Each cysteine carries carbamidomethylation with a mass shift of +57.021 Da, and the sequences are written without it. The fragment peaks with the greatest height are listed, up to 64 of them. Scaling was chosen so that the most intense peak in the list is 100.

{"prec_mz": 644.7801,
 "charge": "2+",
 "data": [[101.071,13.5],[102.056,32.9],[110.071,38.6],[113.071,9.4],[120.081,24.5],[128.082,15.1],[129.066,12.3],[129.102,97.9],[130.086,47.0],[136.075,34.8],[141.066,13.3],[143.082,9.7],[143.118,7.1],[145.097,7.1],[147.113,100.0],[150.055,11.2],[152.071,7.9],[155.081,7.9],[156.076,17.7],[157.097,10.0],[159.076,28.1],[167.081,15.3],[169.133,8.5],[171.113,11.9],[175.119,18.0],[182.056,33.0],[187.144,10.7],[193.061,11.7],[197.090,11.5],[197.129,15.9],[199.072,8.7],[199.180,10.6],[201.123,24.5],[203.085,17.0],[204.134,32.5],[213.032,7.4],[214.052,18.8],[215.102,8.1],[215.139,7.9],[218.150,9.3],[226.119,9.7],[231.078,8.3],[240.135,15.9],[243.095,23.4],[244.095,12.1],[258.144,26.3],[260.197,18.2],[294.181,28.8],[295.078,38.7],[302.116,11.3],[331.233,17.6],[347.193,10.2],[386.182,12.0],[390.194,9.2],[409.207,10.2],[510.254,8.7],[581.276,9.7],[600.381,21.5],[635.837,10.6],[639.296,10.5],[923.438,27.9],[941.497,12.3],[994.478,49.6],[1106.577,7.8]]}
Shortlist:
* M[+15.9949]M[+15.9949]AGVQETDFK [confident, 99%]
Mods: oxidation on M1 and oxidation on M2
Elemental formula: C53H85N13O20S2
Calculated mass: 1287.5475 Da
Matched intensity: 41%
Backbone bonds with an ion: 7 of 10
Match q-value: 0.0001
Measured neutral mass: 1287.546 Da
Order not shown by the fragments: G4-Q6
What each peak is: 101.071 imm. Q, 102.056 imm. E, 120.081 imm. F, 129.102 y(1)-H2O, 130.086 y(1)-NH3, 147.113 y(1), 231.078 b(2)-CH4SO, 294.181 y(2), 295.078 b(2), 302.116 b(3)-CH4SO, 409.207 y(3), 510.254 y(4), 639.296 y(5), 923.438 y(8), 994.478 y(9)

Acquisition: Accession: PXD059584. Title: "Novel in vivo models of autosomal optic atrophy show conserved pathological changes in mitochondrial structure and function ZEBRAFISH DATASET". Material from Danio rerio was analysed. Sample details: material: larval heads. Proteins were digested with trypsin. Instrument used: Q Exactive. Multiply charged fragments may be listed at their singly charged m/z, since the data were charge-deconvoluted.